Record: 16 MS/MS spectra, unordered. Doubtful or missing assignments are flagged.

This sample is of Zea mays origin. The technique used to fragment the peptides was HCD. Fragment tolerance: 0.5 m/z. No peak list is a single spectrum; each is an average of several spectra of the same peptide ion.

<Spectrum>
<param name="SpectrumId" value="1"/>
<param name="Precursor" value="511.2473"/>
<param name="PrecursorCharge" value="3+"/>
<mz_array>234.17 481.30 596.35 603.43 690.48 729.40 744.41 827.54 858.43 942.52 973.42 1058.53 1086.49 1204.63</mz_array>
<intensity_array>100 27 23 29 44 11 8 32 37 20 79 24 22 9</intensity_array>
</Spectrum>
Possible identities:
* IVDFDDHLDDISK	fairly high
Mods: none; Formula: C67H102N16O25; Order not shown by the fragments: I1-D3, F4-D5, L8-I11, S12-K13
Fragment ions:
234.17,y2
690.48,y6
827.54,y7
942.52,y8
1204.63,y10

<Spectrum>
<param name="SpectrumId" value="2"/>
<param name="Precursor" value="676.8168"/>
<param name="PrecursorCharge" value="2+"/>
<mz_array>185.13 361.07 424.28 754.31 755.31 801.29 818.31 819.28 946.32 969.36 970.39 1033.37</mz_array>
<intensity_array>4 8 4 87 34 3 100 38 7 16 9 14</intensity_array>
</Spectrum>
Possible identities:
* GVYSQPDNIM(ox)GR	fairly high
Mods: oxidation on M10; Formula: C56H89N17O20S; Order not shown by the fragments: G1-Y3, P6-R12
Fragment ions:
361.07,y3-H2O or y6^2+
801.29,y7-NH3
818.31,y7
819.28,y7 iso1
946.32,y8
1033.37,y9

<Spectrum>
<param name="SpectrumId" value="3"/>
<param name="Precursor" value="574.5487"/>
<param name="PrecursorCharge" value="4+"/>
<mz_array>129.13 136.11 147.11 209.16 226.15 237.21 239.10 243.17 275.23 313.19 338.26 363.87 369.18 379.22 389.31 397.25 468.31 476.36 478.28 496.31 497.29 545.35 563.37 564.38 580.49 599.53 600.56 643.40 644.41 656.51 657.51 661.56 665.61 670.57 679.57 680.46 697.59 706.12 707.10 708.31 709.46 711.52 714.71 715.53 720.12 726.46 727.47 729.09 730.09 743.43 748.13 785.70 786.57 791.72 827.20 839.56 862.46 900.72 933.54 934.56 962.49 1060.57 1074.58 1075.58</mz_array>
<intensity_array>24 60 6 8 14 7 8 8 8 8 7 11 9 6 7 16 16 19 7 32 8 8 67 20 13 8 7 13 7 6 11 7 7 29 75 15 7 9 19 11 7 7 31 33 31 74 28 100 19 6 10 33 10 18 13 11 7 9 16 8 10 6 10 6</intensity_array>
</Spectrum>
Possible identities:
* GTTHVFASSDRPTVIYSSNKK	high
Mods: none; Formula: C100H159N29O33; Order not shown by the fragments: G1-H4, S9-R11, P12-T13
Fragment ions:
129.13,y1-H2O
136.11,imm Y
147.11,y1
275.23,y2
363.87,y6^2+
379.22,b4-H2O
389.31,y3
397.25,b4
468.31,a5
476.36,y4
478.28,b5-H2O
496.31,b5
497.29,b5 iso1
545.35,y5-H2O
563.37,y5
564.38,y5 iso1
580.49,b11^2+
643.40,b6
670.57,b13-H2O^2+
679.57,b13^2+
720.12,b14-H2O^2+
726.46,y6
727.47,y6 iso1
729.09,b14^2+
748.13,y13^2+
785.70,b15^2+
791.72,y14^2+
827.20,y15^2+
839.56,y7
900.72,y16^2+

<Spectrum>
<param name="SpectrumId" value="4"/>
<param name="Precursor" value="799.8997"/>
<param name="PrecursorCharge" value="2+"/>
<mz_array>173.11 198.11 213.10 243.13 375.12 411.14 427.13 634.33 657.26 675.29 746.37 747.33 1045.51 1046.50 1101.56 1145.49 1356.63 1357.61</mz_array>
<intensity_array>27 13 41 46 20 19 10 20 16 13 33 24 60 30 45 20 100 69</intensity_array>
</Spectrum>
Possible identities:
* KNPDVVNIDGWADR	low
Fragment ions:
243.13,b2
427.13,a4
1045.51,y9
1046.50,y9 iso1
1356.63,y12
1357.61,y12 iso1

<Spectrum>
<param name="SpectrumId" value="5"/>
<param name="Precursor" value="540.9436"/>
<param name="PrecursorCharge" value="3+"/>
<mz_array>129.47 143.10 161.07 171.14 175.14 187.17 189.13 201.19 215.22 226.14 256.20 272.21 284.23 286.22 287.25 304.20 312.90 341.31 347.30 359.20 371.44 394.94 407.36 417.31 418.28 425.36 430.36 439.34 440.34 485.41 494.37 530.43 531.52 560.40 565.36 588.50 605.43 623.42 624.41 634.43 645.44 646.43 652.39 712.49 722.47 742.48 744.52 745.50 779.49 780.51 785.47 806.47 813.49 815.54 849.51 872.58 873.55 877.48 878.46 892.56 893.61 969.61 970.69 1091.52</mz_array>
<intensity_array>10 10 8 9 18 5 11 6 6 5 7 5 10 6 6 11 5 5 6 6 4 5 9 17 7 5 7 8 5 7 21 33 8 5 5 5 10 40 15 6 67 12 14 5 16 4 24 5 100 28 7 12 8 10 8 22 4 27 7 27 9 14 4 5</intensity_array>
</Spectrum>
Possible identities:
* FRNM(ox)SPGAVDLLER	high
Mods: oxidation on M4; Formula: C69H113N21O22S; Order not shown by the fragments: F1-M4
Fragment ions:
175.14,y1
304.20,y2
417.31,y3
430.36,b8-H2O^2+
439.34,b8^2+
485.41,y9^2+
530.43,y4
531.52,y4 iso1
565.36,b4
634.43,b5-H2O
645.44,y5
646.43,y5 iso1
652.39,b5
744.52,y6
745.50,y6 iso1
806.47,b7
815.54,y7
872.58,y8
873.55,y8 iso1
877.48,b8
878.46,b8 iso1
969.61,y9
970.69,y9 iso1
1091.52,b10

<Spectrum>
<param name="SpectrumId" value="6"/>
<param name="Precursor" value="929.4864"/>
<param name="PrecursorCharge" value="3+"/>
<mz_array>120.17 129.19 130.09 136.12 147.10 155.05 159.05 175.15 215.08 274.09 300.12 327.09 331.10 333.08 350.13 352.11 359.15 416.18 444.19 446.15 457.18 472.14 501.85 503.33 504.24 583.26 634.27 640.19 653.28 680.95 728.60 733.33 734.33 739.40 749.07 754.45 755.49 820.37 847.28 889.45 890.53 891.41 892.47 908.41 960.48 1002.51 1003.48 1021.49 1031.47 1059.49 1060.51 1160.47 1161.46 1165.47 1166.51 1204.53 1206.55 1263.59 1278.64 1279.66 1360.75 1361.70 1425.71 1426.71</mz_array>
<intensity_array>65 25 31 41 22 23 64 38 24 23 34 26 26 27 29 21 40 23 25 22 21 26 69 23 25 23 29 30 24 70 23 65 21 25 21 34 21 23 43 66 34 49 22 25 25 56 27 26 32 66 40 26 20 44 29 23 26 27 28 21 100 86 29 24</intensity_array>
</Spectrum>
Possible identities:
* IHVPGQANN(deam)AYIFPGFGLGVVMSGAIR	low
* IHVPGQAN(deam)NAYIFPGFGLGVVMSGAIR	low
* IHVPGQ(deam)ANNAYIFPGFGLGVVMSGAIR	very low
Fragment ions (first sequence):
120.17,imm F
136.12,imm Y
175.15,y1
350.13,b3
352.11,b7^2+
359.15,y3
416.18,y4
501.85,y10^2+
503.33,y5
504.24,b5
634.27,y6
640.19,b12^2+
680.95,y14^2+
733.33,y7
734.33,y7 iso1
754.45,y15^2+
889.45,y9
890.53,y9 iso1
1002.51,y10
1059.49,y11
1060.51,y11 iso1
1206.55,y12
1263.59,y13
1360.75,y14
1361.70,y14 iso1

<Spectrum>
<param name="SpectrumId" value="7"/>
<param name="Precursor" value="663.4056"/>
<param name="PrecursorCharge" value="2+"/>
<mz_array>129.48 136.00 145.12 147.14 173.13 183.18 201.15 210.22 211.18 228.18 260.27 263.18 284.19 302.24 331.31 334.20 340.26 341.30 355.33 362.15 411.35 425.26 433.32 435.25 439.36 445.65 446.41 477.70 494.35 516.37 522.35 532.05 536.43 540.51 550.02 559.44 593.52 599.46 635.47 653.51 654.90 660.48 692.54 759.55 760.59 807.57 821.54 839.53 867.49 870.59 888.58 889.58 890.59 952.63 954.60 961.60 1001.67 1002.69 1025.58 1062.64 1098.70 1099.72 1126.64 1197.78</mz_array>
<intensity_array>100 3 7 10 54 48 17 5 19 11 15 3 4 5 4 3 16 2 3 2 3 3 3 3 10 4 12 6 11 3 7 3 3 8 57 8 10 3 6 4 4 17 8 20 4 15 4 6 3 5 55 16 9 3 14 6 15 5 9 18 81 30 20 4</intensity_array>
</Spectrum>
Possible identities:
* KVPIEVTIGELK	high
Mods: none; Formula: C61H108N14O18; Order not shown by the fragments: G9-E10
Fragment ions:
147.14,y1
210.22,b2-H2O
211.18,b2-NH3
228.18,b2
260.27,y2
446.41,y4
550.02,y10^2+
559.44,y5
599.46,y11^2+
660.48,y6
759.55,y7
760.59,y7 iso1
870.59,y8-H2O
888.58,y8
889.58,y8 iso1
1001.67,y9
1002.69,y9 iso1
1098.70,y10
1099.72,y10 iso1
1197.78,y11

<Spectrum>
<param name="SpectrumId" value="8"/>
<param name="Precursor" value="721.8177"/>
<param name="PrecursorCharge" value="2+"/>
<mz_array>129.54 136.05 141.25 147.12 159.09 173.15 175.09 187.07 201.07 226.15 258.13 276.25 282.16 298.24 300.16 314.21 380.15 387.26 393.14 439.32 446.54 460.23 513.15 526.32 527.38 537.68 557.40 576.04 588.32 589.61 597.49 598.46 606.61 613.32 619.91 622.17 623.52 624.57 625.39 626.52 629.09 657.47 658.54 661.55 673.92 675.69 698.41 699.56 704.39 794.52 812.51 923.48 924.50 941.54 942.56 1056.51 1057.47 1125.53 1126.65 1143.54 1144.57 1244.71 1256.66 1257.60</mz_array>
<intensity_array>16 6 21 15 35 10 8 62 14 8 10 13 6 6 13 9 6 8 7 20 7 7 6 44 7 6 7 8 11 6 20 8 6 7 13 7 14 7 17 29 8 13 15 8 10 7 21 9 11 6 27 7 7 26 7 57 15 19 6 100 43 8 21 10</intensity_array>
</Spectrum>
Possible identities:
* GELSDENTASYEK	high
Mods: none; Formula: C59H91N15O27; Order not shown by the fragments: G1-E2
Fragment ions:
136.05,imm Y
147.12,y1
159.09,a2
187.07,b2
258.13,y2-H2O
276.25,y2
282.16,b3-H2O
300.16,b3
387.26,b4
439.32,y3
526.32,y4
527.38,y4 iso1
597.49,y5
598.46,y5 iso1
613.32,b6-H2O
619.91,y11-H2O^2+
629.09,y11^2+
698.41,y6
699.56,y6 iso1
794.52,y7-H2O
812.51,y7
923.48,y8-H2O
941.54,y8
942.56,y8 iso1
1056.51,y9
1057.47,y9 iso1
1125.53,y10-H2O
1126.65,y10-H2O iso1
1143.54,y10
1144.57,y10 iso1
1256.66,y11
1257.60,y11 iso1

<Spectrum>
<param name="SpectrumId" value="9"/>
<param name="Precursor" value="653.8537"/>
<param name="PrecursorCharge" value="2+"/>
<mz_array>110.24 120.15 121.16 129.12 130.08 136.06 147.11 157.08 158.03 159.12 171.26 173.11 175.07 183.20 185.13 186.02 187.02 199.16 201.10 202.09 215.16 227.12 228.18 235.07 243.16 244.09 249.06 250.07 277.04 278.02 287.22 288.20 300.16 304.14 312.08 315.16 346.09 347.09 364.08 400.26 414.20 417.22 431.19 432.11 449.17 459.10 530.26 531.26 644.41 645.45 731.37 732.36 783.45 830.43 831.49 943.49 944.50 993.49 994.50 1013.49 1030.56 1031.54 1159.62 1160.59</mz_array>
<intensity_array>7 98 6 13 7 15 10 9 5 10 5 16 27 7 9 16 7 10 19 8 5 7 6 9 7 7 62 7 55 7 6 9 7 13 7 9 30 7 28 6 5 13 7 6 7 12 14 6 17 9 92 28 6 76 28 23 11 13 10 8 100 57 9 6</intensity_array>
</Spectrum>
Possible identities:
* FESLVSNLIER	high
Mods: none; Formula: C58H95N15O19; Order not shown by the fragments: none
Fragment ions:
157.08,y1-H2O
175.07,y1
249.06,a2
277.04,b2
287.22,y2-NH3
304.14,y2
346.09,b3-H2O
364.08,b3
400.26,y3-NH3
417.22,y3
449.17,a4
459.10,b4-H2O
530.26,y4
531.26,y4 iso1
644.41,y5
645.45,y5 iso1
731.37,y6
732.36,y6 iso1
830.43,y7
831.49,y7 iso1
943.49,y8
944.50,y8 iso1
1013.49,y9-NH3
1030.56,y9
1031.54,y9 iso1
1159.62,y10
1160.59,y10 iso1

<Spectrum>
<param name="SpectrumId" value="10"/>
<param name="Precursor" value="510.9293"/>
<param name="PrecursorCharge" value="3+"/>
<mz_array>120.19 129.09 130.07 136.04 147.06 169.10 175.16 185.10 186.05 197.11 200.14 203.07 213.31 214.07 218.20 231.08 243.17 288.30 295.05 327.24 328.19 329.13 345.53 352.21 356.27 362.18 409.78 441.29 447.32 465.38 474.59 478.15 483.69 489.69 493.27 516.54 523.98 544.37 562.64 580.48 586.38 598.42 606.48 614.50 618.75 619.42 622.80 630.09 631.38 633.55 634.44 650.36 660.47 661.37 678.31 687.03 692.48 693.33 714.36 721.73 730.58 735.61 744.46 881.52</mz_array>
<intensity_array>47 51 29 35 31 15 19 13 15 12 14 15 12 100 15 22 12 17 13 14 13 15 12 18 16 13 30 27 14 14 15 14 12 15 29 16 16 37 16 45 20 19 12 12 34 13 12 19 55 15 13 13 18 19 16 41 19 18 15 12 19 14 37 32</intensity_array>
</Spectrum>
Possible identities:
* FM(ox)GANIHLSPTQAK	high
Mods: oxidation on M2; Formula: C67H107N19O20S; Order not shown by the fragments: A4-I6, T11-Q12
Fragment ions:
120.19,imm F
129.09,y1-H2O
147.06,y1
200.14,y2-H2O
218.20,y2
295.05,b2
352.21,b3
441.29,y8^2+
447.32,y4
544.37,y5
618.75,y12^2+
631.38,y6
650.36,b6
692.48,y13^2+
744.46,y7
881.52,y8

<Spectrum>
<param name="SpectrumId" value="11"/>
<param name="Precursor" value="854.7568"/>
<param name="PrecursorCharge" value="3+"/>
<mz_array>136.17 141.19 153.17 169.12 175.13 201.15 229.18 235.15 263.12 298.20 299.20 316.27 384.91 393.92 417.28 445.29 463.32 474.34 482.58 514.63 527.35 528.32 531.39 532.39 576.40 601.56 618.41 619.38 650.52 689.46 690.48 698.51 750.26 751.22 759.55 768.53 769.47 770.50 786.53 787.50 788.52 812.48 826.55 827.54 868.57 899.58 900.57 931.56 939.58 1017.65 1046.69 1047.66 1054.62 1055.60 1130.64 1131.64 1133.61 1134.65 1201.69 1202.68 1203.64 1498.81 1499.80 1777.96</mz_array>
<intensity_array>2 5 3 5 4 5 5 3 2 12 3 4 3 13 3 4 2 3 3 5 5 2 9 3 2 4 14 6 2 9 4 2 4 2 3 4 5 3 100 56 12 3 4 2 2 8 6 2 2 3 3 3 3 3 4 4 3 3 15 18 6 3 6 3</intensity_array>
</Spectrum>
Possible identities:
* FDISLVHGFNAPMSFLPASGGGGGAR	high
Mods: none; Formula: C115H172N32O33S; Order not shown by the fragments: F1-D2, I3-S4, V6-H7, G8-A11, P12-M13, G22-A25
Fragment ions:
175.13,y1
235.15,a2
263.12,b2
393.92,y10^2+
417.28,y5
445.29,b4-H2O
463.32,b4
474.34,y6
531.39,y7
532.39,y7 iso1
576.40,b5
618.41,y8
619.38,y8 iso1
689.46,y9
690.48,y9 iso1
768.53,y10-H2O
769.47,y10-NH3
770.50,y10-NH3 iso1
786.53,y10
787.50,y10 iso1
812.48,b7
899.58,y11
900.57,y11 iso1
1046.69,y12
1133.61,y13
1134.65,y13 iso1
1201.69,b11
1498.81,b14-H2O
1499.80,b14-NH3

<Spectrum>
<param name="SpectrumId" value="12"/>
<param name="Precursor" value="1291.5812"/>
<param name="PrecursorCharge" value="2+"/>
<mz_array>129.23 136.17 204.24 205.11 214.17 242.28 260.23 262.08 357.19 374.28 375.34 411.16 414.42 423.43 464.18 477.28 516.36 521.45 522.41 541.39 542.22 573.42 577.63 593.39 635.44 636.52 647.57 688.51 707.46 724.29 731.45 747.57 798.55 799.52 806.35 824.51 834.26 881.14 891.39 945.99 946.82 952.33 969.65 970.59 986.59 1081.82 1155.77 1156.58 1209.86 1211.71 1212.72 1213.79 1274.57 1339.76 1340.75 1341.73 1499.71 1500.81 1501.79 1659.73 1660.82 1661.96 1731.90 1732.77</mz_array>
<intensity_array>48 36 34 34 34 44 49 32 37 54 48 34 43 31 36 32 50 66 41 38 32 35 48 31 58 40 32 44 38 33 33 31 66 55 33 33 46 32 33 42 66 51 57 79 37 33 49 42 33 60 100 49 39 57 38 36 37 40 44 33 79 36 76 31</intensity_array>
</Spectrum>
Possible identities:
* FGFSTALQAC(cam)C(cam)GAGGQGNYNFNLK	high
Mods: carbamidomethylation on C10 and carbamidomethylation on C11; Formula: C112H164N32O35S2; Order not shown by the fragments: F1-A6, L7-A9, G12-A13, G14-Q16, G17-N18, L23-K24
Fragment ions:
129.23,y1-H2O
136.17,imm Y
242.28,y2-H2O
260.23,y2
374.28,y3
521.45,y4
593.39,b6-H2O
635.44,y5
798.55,y6
969.65,y8
986.59,y18^2+
1211.71,y11
1339.76,y13
1340.75,y13 iso1
1499.71,y14
1500.81,y14 iso1
1659.73,y15

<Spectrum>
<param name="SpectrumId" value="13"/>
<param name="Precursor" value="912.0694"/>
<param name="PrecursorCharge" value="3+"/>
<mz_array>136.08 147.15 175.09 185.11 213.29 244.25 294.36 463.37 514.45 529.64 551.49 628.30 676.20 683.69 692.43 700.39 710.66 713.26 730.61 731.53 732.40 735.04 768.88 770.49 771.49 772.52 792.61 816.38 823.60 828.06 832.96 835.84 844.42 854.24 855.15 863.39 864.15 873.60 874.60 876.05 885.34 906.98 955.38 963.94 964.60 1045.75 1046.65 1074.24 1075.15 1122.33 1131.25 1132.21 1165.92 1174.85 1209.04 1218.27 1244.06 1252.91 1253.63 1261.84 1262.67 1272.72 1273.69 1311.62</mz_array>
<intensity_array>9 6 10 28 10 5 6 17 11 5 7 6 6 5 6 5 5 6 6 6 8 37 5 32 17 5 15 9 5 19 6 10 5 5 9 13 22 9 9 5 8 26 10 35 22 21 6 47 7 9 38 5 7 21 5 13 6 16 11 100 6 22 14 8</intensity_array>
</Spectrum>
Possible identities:
* IVSSSNGYNSAADWTSSSGREDSNSR	high
Mods: none; Formula: C109H168N36O47; Order not shown by the fragments: S10-A11, W14-D22, S23-S25
Fragment ions:
136.08,imm Y
175.09,y1
213.29,b2
244.25,y2-H2O
463.37,y4
628.30,b7-NH3
735.04,y13^2+
792.61,y14^2+
828.06,y15^2+
863.39,y7 or y16^2+
874.60,y25^3+
906.98,y17^2+
963.94,y18^2+
1045.75,y19^2+
1074.24,y20^2+
1122.33,y21-H2O^2+
1131.25,y21^2+
1174.85,y22^2+
1218.27,y23^2+
1261.84,y24^2+

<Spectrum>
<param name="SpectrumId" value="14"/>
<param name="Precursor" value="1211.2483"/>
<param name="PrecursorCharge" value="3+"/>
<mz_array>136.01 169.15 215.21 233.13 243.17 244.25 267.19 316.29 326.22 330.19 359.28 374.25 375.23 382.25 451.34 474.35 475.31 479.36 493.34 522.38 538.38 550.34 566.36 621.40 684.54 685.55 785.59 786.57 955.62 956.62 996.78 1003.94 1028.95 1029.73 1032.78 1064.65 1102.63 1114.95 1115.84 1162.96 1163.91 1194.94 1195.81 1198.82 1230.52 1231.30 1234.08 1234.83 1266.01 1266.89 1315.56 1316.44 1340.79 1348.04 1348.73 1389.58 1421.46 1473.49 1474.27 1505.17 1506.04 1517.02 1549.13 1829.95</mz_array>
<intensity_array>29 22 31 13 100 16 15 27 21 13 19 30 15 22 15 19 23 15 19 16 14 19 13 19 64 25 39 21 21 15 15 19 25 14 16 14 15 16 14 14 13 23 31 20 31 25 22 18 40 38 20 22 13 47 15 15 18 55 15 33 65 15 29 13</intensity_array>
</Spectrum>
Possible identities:
* IEMYSPAFYAAC(cam)TAGGIASC(cam)GLTHM(ox)AVTPLDLVK	fairly high
Mods: carbamidomethylation on C12, carbamidomethylation on C20 and oxidation on M25; Formula: C160H251N39O49S4; Order not shown by the fragments: I1-E2, P6-A10, T13-A14, G15-L22, T23-M25, A26-V27, P29-L30, L32-K34
Fragment ions:
136.01,imm Y
215.21,a2
243.17,b2
359.28,y3
374.25,b3
474.35,y4
684.54,y6
685.55,y6 iso1
785.59,y7
786.57,y7 iso1
955.62,y9
956.62,y9 iso1
1003.94,y29^3+
1028.95,y20^2+
1032.78,y30^3+
1102.63,y10 or b9
1114.95,y22^2+
1194.94,y23^2+
1230.52,y24^2+
1266.01,y25^2+ or b24^2+
1340.79,y12
1505.17,y29^2+

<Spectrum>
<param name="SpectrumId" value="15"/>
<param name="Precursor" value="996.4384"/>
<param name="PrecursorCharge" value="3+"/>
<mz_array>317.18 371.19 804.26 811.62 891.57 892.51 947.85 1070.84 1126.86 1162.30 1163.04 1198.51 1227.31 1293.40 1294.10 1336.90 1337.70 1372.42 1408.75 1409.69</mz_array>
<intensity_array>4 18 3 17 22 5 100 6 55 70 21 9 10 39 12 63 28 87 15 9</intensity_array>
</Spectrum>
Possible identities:
* FPASDFANQDLC(cam)GRPLSNDC(cam)TANSSSR	fairly high
Mods: carbamidomethylation on C12 and carbamidomethylation on C20; Formula: C121H187N39O46S2; Order not shown by the fragments: F1-P2, D5-F6, N8-D10, L11-C12, G13-R14, P15-L16, S17-R27
Fragment ions:
811.62,y15^2+
891.57,y16^2+ or y24^3+
947.85,y17^2+
1126.86,y20^2+
1162.30,y21^2+
1198.51,y11
1293.40,y23^2+
1336.90,y24^2+
1372.42,y25^2+
1408.75,y13
1409.69,y13 iso1

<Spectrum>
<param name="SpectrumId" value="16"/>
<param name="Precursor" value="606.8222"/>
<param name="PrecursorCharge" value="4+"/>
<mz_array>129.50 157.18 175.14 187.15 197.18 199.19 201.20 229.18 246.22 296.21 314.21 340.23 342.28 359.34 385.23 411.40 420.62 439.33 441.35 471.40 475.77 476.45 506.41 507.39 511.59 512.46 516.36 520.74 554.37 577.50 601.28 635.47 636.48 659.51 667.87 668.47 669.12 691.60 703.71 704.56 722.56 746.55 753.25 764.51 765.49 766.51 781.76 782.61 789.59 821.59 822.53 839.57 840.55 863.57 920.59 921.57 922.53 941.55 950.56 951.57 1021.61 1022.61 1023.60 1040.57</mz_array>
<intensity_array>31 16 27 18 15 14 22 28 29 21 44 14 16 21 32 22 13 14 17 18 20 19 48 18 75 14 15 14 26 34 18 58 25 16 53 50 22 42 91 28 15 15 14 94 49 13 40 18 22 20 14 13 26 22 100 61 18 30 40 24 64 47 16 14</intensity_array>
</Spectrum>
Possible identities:
* FHRLPAVEAPTDAVGVEEFIAR	high
Mods: none; Formula: C110H170N30O32; Order not shown by the fragments: F1-R3, P5-A6, P10-D12
Fragment ions:
157.18,y1-H2O
175.14,y1
229.18,y2-NH3
246.22,y2
342.28,y3-NH3
359.34,y3
411.40,b7^2+
441.35,b3
475.77,b8^2+
506.41,y4
507.39,y4 iso1
511.59,b9^2+
554.37,b4
635.47,y5
636.48,y5 iso1
667.87,b12^2+
703.71,b13^2+
722.56,b6
753.25,b14^2+
764.51,y6
765.49,y6 iso1
781.76,b15^2+
821.59,b7
822.53,b7 iso1
863.57,y7
920.59,y8
921.57,y8 iso1
950.56,b8
951.57,b8 iso1
1021.61,b9
1022.61,b9 iso1